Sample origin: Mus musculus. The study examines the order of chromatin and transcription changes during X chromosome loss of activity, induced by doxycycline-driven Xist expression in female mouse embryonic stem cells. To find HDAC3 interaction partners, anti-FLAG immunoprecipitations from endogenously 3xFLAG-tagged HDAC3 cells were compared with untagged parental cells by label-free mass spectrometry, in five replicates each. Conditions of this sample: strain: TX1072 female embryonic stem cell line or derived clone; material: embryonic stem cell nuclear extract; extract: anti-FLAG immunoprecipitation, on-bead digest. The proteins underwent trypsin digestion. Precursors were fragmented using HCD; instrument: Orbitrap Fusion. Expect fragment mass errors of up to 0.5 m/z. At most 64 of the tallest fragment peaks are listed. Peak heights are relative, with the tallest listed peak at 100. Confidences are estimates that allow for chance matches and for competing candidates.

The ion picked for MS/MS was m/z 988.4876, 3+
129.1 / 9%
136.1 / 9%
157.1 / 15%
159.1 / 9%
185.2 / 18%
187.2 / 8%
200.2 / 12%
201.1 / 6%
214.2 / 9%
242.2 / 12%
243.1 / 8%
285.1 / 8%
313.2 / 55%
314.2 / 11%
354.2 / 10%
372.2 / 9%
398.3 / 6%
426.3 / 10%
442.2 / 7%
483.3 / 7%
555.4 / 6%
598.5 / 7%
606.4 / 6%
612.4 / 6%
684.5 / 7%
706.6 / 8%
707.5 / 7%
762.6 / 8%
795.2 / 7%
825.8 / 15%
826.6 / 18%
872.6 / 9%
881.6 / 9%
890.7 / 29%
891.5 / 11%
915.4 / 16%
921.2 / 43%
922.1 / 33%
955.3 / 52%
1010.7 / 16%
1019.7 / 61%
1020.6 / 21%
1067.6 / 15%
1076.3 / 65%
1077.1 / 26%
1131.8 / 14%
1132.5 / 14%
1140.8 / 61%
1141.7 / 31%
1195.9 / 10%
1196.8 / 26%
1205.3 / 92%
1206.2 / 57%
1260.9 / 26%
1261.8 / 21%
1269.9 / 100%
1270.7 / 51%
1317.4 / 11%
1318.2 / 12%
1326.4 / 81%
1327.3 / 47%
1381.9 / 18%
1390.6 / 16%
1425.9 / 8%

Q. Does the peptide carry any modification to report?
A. None.

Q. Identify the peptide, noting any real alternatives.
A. IAQLEEELEEEQSNMELLNDRFRK (prob. 0.99)

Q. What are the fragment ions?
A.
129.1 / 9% y1-H2O
136.1 / 9% ?
157.1 / 15% a2 or b3(2+)
159.1 / 9% ?
185.2 / 18% b2
187.2 / 8% ?
200.2 / 12% ?
201.1 / 6% ?
214.2 / 9% ?
242.2 / 12% ?
243.1 / 8% ?
285.1 / 8% a3 or y2-H2O
313.2 / 55% b3
314.2 / 11% ?
354.2 / 10% ?
372.2 / 9% ?
398.3 / 6% a4
426.3 / 10% b4
442.2 / 7% ?
483.3 / 7% ?
555.4 / 6% b5
598.5 / 7% ?
606.4 / 6% y4
612.4 / 6% ?
684.5 / 7% b6
706.6 / 8% ?
707.5 / 7% ?
762.6 / 8% ?
795.2 / 7% b7-H2O
825.8 / 15% y13(2+)
826.6 / 18% ?
872.6 / 9% ?
881.6 / 9% y14-H2O(2+)
890.7 / 29% y14(2+)
891.5 / 11% ?
915.4 / 16% ?
921.2 / 43% ?
922.1 / 33% ?
955.3 / 52% y15(2+)
1010.7 / 16% y16-H2O(2+)
1019.7 / 61% y16(2+)
1020.6 / 21% ?
1067.6 / 15% ?
1076.3 / 65% y17(2+)
1077.1 / 26% ?
1131.8 / 14% y18-H2O(2+)
1132.5 / 14% ?
1140.8 / 61% y18(2+)
1141.7 / 31% ?
1195.9 / 10% ?
1196.8 / 26% ?
1205.3 / 92% y19(2+)
1206.2 / 57% ?
1260.9 / 26% ?
1261.8 / 21% ?
1269.9 / 100% y20(2+)
1270.7 / 51% ?
1317.4 / 11% ?
1318.2 / 12% ?
1326.4 / 81% y21(2+)
1327.3 / 47% ?
1381.9 / 18% ?
1390.6 / 16% y22(2+)
1425.9 / 8% y23(2+)

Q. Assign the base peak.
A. m/z 1269.9 is due to y20(2+), that is, the last 20 residues (EEELEEEQSNMELLNDRFRK), charge 2+.

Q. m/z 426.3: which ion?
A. The peak at m/z 426.3 comes from b4, that is, the first 4 residues (IAQL), charge 1+.

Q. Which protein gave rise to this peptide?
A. Myosin-10 (Myh10, Q61879), residues 1738 to 1761.

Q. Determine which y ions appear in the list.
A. y4, y13, y14, y15, y16, y17, y18, y19, y20, y21, y22 and y23.